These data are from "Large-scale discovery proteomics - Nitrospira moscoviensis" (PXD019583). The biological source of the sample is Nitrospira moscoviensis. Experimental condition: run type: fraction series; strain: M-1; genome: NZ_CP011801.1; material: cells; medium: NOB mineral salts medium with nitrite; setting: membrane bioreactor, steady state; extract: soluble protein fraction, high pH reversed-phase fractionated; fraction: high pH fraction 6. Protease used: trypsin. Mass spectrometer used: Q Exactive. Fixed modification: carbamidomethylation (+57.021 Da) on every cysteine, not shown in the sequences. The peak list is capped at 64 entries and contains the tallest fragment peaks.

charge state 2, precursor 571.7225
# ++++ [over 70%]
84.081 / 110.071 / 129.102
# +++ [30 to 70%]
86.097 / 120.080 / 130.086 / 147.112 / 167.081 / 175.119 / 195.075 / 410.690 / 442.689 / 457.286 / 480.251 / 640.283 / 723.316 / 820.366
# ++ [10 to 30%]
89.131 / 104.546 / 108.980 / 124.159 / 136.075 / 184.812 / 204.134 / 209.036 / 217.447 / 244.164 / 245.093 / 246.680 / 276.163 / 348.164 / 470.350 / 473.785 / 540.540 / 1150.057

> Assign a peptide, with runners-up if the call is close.
[Gln->pyro-Glu]-QM[Oxidation]PM[Oxidation]CGFTR
ID confidence: 99%

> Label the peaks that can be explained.
ion	m/z
immonium F	120.080
y1	175.119
b2-CH4SO	195.075
y2	276.163
y7-CH4SO^2	410.690
y7^2	442.689
y4	480.251
y5	640.283
y6-CH4SO	723.316
y7-CH4SO	820.366